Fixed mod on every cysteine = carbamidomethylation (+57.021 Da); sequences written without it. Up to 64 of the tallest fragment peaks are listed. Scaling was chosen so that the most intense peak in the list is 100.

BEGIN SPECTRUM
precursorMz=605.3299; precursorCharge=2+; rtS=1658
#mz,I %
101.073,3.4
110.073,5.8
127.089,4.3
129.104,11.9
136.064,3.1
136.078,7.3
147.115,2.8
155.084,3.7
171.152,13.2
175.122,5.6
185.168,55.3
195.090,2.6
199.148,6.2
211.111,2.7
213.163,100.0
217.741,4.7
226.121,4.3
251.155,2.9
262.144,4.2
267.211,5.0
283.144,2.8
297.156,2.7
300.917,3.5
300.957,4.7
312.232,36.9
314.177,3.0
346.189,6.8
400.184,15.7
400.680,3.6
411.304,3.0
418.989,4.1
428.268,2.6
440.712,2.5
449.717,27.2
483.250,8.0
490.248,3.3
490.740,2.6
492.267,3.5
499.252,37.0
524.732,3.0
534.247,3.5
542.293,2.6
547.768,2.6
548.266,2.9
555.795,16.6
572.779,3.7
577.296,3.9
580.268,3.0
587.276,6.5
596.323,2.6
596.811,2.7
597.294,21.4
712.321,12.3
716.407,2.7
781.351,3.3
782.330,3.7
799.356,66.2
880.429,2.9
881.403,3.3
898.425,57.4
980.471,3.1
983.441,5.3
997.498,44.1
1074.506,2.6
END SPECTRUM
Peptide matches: {"VLVVSDNHGNR": "99%"}
Modifications: none
Formula: C50H84N18O17
Explained intensity: 81%
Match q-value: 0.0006
Taxon: Brochothrix thermosphacta
Neutral mass: 1208.645 Da
Residues whose order the peaks leave open: G9-N10
Interpreted peaks:
m/z 110.073: imm. H
m/z 171.152: VV-CO internal
m/z 175.122: y1
m/z 185.168: a2
m/z 195.090: HG internal
m/z 199.148: VV internal
m/z 213.163: b2
m/z 312.232: b3
m/z 346.189: y3
m/z 400.184: y7++
m/z 411.304: b4
m/z 440.712: y8-H2O++
m/z 449.717: y8++
m/z 483.250: y4
m/z 490.248: y9-H2O++
m/z 490.740: y9-NH3++
m/z 499.252: y9++
m/z 555.795: y10++
m/z 580.268: y5-NH3
m/z 596.323: precursor-H2O++
m/z 596.811: precursor-NH3++
m/z 597.294: y5
m/z 712.321: y6
m/z 781.351: y7-H2O
m/z 782.330: y7-NH3
m/z 799.356: y7
m/z 881.403: y8-NH3
m/z 898.425: y8
m/z 980.471: y9-NH3
m/z 997.498: y9

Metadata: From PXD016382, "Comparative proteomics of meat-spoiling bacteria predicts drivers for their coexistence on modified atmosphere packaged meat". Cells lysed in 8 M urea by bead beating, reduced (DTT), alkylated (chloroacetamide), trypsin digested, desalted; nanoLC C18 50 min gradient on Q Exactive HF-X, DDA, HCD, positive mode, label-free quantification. Protein digestion was performed with trypsin. Setup: Q Exactive HF-X, HCD.